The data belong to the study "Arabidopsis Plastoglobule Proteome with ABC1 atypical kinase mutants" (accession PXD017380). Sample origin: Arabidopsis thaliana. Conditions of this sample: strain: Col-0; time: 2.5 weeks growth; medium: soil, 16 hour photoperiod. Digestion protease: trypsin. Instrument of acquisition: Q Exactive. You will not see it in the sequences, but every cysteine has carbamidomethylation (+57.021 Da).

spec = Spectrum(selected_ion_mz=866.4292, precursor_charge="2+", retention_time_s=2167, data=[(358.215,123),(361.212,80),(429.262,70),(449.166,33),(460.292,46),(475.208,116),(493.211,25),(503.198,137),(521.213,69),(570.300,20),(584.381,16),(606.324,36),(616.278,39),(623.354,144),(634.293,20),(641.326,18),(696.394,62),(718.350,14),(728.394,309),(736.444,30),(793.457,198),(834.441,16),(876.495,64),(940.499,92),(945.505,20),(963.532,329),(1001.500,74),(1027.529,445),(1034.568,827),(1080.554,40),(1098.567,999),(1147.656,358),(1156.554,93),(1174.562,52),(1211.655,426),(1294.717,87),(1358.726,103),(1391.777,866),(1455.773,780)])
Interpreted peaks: int PFI at 358.215; y4 at 460.292; b4-H2O at 503.198; b4 at 521.213; y11++ at 606.324; b5-H2O at 616.278; y5 at 623.354; b5 at 634.293; y13-CH4SO++ at 696.394; y13++ at 728.394; y6 at 736.444; y7 at 793.457; y8-CH4SO at 876.495; y8 at 940.499; y9-CH4SO at 963.532; y9 at 1027.529; y10-CH4SO at 1034.568; y10-H2O at 1080.554; y10 at 1098.567; y11-CH4SO at 1147.656; y11 at 1211.655; y12-CH4SO at 1294.717; y12 at 1358.726; y13-CH4SO at 1391.777; y13 at 1455.773
Possible peptides: {"EM[Oxidation]PFIASM[Oxidation]GIYVVSR": "99%"}
Calculated mass: 1730.8372 Da | Explained intensity: 91% | Neutral mass: 1730.844 Da | Residues whose order the peaks leave open: E1-M2, V12-R15